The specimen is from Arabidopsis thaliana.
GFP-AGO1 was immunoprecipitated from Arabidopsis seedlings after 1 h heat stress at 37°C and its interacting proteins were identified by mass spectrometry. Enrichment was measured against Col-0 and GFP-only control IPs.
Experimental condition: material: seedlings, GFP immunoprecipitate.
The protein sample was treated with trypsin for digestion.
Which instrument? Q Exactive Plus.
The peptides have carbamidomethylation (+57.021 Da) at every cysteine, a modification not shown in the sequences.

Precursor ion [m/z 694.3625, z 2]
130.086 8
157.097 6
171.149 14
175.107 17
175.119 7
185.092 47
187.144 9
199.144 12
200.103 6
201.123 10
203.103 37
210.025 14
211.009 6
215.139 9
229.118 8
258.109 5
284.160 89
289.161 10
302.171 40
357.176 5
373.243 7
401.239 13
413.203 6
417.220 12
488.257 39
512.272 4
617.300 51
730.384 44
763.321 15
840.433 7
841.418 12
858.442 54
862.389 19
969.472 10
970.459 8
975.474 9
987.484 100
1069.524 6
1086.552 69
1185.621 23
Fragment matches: internal VV-28 171.149; a2 175.107; y1 175.119; b2-18 185.092; internal VV 199.144; internal AQ 200.103; internal TV 201.123; b2 203.103; internal VE 229.118; internal EQ 258.109; b3-18 284.160; y2 289.161; b3 302.171; internal VEQ 357.176; a4 373.243; b4 401.239; y3 417.220; y4 488.257; b5-18 512.272; y5 617.300; y6 730.384; y7-18 840.433; y7-17 841.418; y7 858.442; y8-18 969.472; y8-17 970.459; y8 987.484; y9-17 1069.524; y9 1086.552; y10 1185.621
Potential peptides:
- TTVVEQLEAQNR 99%
Elemental formula: C57H98N18O22; Theoretical neutral mass: 1386.7103 Da; Share of listed intensity explained: 89%; Neutral mass: 1386.710 Da; Order not shown by the fragments: none